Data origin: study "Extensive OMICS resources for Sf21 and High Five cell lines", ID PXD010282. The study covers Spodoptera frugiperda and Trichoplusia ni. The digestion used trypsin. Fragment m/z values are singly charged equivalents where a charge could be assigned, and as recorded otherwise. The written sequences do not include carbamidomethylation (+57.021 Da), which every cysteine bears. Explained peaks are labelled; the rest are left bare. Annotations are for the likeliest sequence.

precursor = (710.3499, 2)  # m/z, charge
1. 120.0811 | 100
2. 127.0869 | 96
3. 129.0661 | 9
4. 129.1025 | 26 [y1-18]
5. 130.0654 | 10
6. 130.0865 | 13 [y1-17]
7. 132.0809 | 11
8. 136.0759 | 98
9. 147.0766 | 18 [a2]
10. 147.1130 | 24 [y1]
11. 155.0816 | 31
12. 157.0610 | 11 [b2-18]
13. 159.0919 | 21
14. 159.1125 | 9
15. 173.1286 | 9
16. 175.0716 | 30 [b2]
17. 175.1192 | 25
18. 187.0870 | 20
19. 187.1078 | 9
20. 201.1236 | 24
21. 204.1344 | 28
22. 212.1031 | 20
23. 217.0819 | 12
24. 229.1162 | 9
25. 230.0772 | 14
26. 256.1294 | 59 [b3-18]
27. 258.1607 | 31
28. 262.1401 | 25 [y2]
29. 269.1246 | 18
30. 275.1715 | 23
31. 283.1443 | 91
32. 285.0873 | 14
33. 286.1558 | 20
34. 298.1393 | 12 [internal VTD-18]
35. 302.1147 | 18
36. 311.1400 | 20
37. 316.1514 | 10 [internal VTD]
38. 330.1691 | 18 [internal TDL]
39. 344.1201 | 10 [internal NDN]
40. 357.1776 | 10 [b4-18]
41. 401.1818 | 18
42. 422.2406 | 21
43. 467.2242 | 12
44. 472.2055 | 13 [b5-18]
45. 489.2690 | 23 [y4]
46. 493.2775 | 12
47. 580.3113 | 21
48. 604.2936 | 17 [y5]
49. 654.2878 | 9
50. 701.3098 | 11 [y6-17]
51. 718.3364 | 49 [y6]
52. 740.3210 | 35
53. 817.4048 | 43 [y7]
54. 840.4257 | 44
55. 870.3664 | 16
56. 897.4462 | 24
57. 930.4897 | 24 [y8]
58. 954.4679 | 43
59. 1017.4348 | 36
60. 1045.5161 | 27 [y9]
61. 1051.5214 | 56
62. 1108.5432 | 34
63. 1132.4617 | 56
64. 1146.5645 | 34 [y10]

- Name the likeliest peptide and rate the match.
  * SSVTDLVNDNLDK: 0.99

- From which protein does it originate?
  SFRICE_023454 (SFRICE_023454, A0A2H1VXP1, Spodoptera frugiperda), residues 638 to 650; number of other genes with the same peptide: 1.

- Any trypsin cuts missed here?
  Count: 0.